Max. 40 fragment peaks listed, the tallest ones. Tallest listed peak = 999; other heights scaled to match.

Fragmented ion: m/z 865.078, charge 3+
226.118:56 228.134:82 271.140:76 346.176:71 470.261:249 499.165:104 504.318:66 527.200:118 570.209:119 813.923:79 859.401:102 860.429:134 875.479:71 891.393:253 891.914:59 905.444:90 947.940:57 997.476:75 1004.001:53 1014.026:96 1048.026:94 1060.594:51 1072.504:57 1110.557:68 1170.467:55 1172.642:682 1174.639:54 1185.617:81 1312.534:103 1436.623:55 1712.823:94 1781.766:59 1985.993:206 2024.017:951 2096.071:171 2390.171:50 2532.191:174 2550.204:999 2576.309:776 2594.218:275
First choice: [Carbamyl]-C[Carbamidomethyl]GTHAPGWMVGSHPSLHYSLVTR
ID confidence: unlikely
Precursor neutral mass: 2592.212 Da
Peaks accounted for: internal APG at 226.12 | b4 at 499.17 | b5 at 570.21 | precursor-NH3+++ at 859.40 | y7 at 875.48 | y18-NH3++ at 1004.00 | y19++ at 1048.03 | y10 at 1172.64 | y18 at 2024.02 | y22 at 2390.17

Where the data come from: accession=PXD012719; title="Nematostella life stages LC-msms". The origin of the sample is Nematostella vectensis. Digestion was done with trypsin. Tandem mass spectra were obtained on Q Exactive. Fragment m/z values are singly charged equivalents where a charge could be assigned, and as recorded otherwise.